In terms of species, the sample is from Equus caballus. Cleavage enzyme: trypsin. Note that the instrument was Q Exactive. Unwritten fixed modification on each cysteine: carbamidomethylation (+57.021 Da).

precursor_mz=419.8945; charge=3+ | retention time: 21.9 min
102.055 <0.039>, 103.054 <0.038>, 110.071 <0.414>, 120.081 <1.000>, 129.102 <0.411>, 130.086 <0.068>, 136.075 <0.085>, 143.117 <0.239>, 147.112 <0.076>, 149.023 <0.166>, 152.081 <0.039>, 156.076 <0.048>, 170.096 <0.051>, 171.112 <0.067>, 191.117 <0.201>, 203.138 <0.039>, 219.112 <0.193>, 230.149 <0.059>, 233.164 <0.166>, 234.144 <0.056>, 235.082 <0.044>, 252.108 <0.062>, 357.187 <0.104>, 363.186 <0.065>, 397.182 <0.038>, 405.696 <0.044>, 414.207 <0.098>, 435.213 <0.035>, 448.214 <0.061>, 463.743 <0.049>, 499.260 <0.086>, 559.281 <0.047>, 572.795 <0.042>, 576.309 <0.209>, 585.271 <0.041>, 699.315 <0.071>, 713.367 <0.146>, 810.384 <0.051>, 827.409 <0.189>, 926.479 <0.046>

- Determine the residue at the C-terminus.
  Lysine, symbol K.

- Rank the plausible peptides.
  IFAVNHGRESK
Assignment confidence: 99%
Could also be: n/a

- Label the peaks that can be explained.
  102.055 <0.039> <imm E>, 103.054 <0.038> <?>, 110.071 <0.414> <imm H>, 120.081 <1.000> <imm F>, 129.102 <0.411> <y1-H2O>, 130.086 <0.068> <y1-NH3>, 136.075 <0.085> <?>, 143.117 <0.239> <int. AV-CO>, 147.112 <0.076> <y1>, 149.023 <0.166> <?>, 152.081 <0.039> <?>, 156.076 <0.048> <?>, 170.096 <0.051> <?>, 171.112 <0.067> <int. AV>, 191.117 <0.201> <int. FA-CO>, 203.138 <0.039> <?>, 219.112 <0.193> <int. FA>, 230.149 <0.059> <?>, 233.164 <0.166> <a2>, 234.144 <0.056> <y2>, 235.082 <0.044> <?>, 252.108 <0.062> <int. NH>, 357.187 <0.104> <y6++>, 363.186 <0.065> <y3>, 397.182 <0.038> <?>, 405.696 <0.044> <y7-NH3++>, 414.207 <0.098> <y7++>, 435.213 <0.035> <?>, 448.214 <0.061> <?>, 463.743 <0.049> <y8++>, 499.260 <0.086> <y9++>, 559.281 <0.047> <y5-NH3>, 572.795 <0.042> <y10++>, 576.309 <0.209> <y5>, 585.271 <0.041> <?>, 699.315 <0.071> <?>, 713.367 <0.146> <y6>, 810.384 <0.051> <y7-NH3>, 827.409 <0.189> <y7>, 926.479 <0.046> <y8>

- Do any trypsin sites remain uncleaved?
  1 altogether: after R8.

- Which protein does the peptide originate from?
  Fibronectin (FN1, Q28377), residues 977 to 987.

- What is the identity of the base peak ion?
  m/z 120.081 = imm F; the immonium ion of phenylalanine.